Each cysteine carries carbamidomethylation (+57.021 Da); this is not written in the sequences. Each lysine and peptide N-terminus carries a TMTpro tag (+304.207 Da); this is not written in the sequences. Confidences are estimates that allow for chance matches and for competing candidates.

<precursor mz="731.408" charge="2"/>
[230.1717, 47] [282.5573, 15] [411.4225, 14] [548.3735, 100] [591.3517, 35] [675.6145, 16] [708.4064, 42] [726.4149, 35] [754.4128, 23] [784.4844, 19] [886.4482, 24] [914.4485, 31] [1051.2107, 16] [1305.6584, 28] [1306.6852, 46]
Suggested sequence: GTQYCPK
Conf.: 90%
Modified residues: only the fixed ones
Backbone bonds with an ion: 3 of 6
Protein match: Protein transport protein Sec16A (Sec16a, E9QAT4)
Residues the ladder does not order: G1-Q3, P6-K7
Identified fragments: 548.37 (y_2) | 591.35 (b_3) | 708.41 (y_3) | 726.41 (a_4) | 754.41 (b_4) | 886.45 (a_5) | 914.45 (b_5)

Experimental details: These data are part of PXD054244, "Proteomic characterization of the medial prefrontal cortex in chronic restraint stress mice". The origin of the sample is Mus musculus. Conditions of this sample: material: medial prefrontal cortex. The enzyme used for digestion was trypsin. The instrument in this experiment was Orbitrap Fusion Lumos.